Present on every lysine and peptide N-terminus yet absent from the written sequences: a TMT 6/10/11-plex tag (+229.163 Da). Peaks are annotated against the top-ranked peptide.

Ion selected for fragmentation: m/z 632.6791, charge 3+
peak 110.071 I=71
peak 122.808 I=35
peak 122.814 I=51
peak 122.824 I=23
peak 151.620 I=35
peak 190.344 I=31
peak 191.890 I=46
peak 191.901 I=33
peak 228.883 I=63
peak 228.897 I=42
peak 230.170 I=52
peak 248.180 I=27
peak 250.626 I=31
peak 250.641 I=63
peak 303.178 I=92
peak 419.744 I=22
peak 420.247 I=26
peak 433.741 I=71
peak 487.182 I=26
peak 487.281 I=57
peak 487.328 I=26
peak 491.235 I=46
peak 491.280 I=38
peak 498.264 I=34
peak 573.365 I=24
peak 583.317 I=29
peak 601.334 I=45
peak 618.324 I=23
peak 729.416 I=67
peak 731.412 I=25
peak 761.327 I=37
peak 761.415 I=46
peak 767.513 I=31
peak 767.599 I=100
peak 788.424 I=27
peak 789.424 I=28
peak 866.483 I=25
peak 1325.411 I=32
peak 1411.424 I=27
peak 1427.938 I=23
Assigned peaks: y2 (303.178); y5 (618.324); y6 (731.412); y7 (788.424); b5 (729.416); b6 (866.483); b6 2+ (433.741); b7 2+ (498.264); b9 2+ (583.317); H immonium (110.071); whole tag (230.170)
Peptide call: LTPMGHELGLISDQR (0.99)
PTMs: only the fixed ones
Theoretical neutral mass: 1895.0138 Da
Share of listed intensity explained: 32%
Bonds covered: 7 of 14
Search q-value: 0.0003
Taxon: Lacticaseibacillus rhamnosus
Order not shown by the fragments: L1-G5, I11-D13, Q14-R15

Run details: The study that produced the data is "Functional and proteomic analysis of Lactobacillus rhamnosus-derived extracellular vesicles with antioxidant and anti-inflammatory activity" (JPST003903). The sample was sourced from Lacticaseibacillus rhamnosus. Recorded for this sample: strain: BS-Pro-8 (KCTC 15876BP); material: bacterial vesicles (extracellular vesicles and cell-derived vesicles, pooled); method: TMT 6-plex, nano-LC C18, Orbitrap Exploris 480; tmt channels: extracellular vesicles and cell-derived vesicles. Proteins were proteolysed with trypsin. The technique used to fragment the peptides was HCD.